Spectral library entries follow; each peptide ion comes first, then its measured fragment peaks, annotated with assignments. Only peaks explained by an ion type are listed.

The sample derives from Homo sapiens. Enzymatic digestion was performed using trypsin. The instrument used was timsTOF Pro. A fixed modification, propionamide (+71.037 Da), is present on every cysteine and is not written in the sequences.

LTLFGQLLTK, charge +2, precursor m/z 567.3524
310.213	11	b3-H2O
361.245	9	y3
446.242	12	internal LFGQ
474.330	12	y4
514.303	12	b5-H2O
585.359	4	y5-NH3
602.386	6	y5
642.363	7	b6-H2O
642.379	5	y6-NH3
643.341	5	b6-NH3
659.407	74	y6
660.369	9	b6
755.452	5	b7-H2O
773.453	8	b7
788.466	6	y7-H2O
789.445	4	y7-NH3
806.478	100	y7
919.559	52	y8
1002.593	5	y9-H2O
1020.609	18	y9
How sure: confident

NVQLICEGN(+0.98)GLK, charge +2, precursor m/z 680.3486
342.179	27	b3
455.267	42	b4
489.269	33	y5
564.786	11	y10-H2O++
618.304	26	y6
774.355	11	y7-H2O
792.359	100	y7
905.437	78	y8
910.441	14	b8-H2O
928.449	11	b8
1018.520	59	y9
1146.588	41	y10
How sure: probable